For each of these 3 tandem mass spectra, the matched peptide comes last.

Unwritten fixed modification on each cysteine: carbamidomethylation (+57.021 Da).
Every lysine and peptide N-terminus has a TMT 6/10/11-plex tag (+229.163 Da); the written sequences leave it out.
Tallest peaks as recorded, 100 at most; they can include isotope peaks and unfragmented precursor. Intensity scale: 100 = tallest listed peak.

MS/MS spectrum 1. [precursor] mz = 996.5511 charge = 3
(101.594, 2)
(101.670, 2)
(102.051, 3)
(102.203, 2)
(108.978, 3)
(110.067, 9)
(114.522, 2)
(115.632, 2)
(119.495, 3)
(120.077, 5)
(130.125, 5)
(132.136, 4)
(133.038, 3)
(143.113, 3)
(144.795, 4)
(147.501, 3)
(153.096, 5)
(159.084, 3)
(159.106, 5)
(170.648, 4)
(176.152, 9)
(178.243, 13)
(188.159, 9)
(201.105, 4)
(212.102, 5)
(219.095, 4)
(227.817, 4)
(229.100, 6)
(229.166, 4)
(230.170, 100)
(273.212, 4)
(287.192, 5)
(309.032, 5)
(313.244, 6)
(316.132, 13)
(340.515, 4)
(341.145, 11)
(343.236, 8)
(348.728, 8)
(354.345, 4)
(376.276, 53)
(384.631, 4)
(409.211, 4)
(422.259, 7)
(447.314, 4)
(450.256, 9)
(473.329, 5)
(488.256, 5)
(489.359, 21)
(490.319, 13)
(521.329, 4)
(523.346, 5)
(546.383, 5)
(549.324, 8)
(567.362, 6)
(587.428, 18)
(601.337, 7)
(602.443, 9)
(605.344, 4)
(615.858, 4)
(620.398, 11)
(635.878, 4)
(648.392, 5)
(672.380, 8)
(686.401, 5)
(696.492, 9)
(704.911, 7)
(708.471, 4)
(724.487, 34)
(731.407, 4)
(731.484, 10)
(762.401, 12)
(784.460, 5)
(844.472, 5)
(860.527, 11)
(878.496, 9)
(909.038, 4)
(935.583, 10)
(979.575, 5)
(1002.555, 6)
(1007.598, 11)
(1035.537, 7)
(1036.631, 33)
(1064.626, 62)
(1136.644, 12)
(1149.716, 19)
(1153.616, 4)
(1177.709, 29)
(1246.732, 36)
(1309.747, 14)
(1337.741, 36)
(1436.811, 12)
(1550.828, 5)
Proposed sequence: KHPNEICVPMSVEFEELLK picked at isotope +1 [99%]
Modified residues: only the fixed ones
Formula: C126[13C]12H223N28[15N]3O37S2
Calculated mass: 2985.6276 Da
Peak annotations: cleaved tag = 230.170, PMS internal = 316.132, PNE internal = 341.145, y1 = 376.276, y5-NH3^2 = 422.259, y2 = 489.359, b1 = 587.428, y3 = 602.443, a2 = 696.492, b2 = 724.487, y4 = 731.484, y5 = 860.527, b4 = 935.583, y6 = 1007.598, a5 = 1036.631, b5 = 1064.626, y7 = 1136.644, a6 = 1149.716, b6 = 1177.709, a7 = 1309.747, b7 = 1337.741, b8 = 1436.811, y11 = 1550.828

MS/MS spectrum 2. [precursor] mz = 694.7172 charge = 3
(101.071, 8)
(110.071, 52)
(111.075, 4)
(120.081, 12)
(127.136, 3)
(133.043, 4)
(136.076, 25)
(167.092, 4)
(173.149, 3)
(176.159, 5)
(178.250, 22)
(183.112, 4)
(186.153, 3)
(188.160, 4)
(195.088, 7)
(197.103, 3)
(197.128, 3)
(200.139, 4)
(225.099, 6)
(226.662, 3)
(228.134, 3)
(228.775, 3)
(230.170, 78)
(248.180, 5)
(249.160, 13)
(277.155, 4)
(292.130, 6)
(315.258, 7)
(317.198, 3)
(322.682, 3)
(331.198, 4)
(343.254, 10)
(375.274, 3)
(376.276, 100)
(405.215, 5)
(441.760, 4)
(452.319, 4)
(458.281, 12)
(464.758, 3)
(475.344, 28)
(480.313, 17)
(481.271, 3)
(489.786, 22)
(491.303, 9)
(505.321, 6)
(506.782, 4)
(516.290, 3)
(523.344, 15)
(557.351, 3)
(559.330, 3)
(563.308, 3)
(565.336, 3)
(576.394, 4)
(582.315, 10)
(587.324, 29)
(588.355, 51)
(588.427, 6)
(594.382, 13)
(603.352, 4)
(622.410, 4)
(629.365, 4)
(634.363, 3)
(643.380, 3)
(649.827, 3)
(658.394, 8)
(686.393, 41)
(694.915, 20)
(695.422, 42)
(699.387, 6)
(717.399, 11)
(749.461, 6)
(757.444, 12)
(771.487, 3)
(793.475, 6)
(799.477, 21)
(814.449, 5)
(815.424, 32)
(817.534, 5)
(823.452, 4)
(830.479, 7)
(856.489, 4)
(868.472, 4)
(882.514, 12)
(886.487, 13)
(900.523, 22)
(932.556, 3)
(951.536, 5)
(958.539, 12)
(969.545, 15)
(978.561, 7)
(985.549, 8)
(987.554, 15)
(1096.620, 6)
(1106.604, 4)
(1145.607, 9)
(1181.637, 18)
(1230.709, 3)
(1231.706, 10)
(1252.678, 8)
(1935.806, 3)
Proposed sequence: LDEVITSHGAIEPDK [90%]
Modified residues: only the fixed ones
Formula: C86[13C]8H154N20[15N]2O30
Calculated mass: 2081.1410 Da
Peak annotations: imm H = 110.071, imm H M+1 = 111.075, tag reporter = 127.136, HG-CO internal = 167.092, HG internal = 195.088, SH-CO internal = 197.103, SH internal = 225.099, cleaved tag = 230.170, a1 = 315.258, b1 = 343.254, y1 = 376.276, b2 = 458.281, y2 = 491.303, a3 = 559.330, b9-H2O^2 = 582.315, b3 = 587.324, y3 = 588.355, a4 = 658.394, b4 = 686.393, y4-H2O = 699.387, y4 = 717.399, a5 = 771.487, b5 = 799.477, y5 = 830.479, b6-H2O = 882.514, b6 = 900.523, y7 = 958.539, b7-H2O = 969.545, b7 = 987.554, b8-H2O = 1106.604, b9 = 1181.637, b10 = 1252.678

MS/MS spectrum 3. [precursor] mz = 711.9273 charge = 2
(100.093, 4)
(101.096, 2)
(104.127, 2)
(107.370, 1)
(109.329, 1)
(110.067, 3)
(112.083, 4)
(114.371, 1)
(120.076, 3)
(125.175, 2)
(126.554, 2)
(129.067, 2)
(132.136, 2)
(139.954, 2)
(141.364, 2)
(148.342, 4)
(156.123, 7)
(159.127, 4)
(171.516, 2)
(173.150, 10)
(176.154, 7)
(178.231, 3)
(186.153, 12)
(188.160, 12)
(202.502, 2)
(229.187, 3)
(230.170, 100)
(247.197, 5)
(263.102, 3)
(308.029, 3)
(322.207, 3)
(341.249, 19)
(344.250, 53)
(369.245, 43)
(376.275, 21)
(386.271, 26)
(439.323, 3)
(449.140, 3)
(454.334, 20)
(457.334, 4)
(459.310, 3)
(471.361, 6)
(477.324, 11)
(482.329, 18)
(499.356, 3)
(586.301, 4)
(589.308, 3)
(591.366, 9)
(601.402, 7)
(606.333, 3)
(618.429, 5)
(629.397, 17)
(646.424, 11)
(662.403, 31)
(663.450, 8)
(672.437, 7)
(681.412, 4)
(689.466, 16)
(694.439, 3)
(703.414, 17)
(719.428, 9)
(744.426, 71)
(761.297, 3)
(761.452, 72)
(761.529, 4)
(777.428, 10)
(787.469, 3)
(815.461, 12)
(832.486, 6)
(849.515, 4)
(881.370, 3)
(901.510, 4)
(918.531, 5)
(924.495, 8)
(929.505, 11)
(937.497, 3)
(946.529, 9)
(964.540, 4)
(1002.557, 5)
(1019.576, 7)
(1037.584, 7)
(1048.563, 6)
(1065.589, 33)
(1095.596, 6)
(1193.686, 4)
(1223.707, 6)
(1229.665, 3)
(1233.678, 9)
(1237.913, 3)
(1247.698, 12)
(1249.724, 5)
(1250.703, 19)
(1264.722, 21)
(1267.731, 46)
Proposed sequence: RIFDANTK [99%]
Modified residues: only the fixed ones
Formula: C58[13C]8H109N15[15N]2O17
Calculated mass: 1421.8396 Da
Peak annotations: cleaved tag = 230.170, y1 = 376.275, b1 = 386.271, y2-H2O = 459.310, a2 = 471.361, y2 = 477.324, b2-NH3 = 482.329, b2 = 499.356, y3 = 591.366, a3 = 618.429, b3-NH3 = 629.397, b3 = 646.424, y4 = 662.403, precursor-NH3^2 = 703.414, b4-NH3 = 744.426, b4 = 761.452, y5 = 777.428, b5-NH3 = 815.461, b5 = 832.486, a6 = 918.531, y6 = 924.495, b6-NH3 = 929.505, b6 = 946.529, y7-H2O = 1019.576, y7 = 1037.584

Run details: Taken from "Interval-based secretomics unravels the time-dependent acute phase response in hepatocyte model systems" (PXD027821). The sample was taken from Homo sapiens. The study measures time-resolved protein secretion of the hepatocyte cell lines HepG2 and HepaRG after acute-phase stimulation with IL1b or IL6, using short serum-free collection windows over several days. It also tests ADAM and matrix metalloprotease inhibitors, such as TAPI-0, for their effect on cell surface shedding. Samples were multiplexed with TMT labels. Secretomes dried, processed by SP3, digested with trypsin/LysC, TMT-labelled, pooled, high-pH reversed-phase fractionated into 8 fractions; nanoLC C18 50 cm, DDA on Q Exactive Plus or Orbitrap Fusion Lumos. The peptides come from proteins digested with trypsin.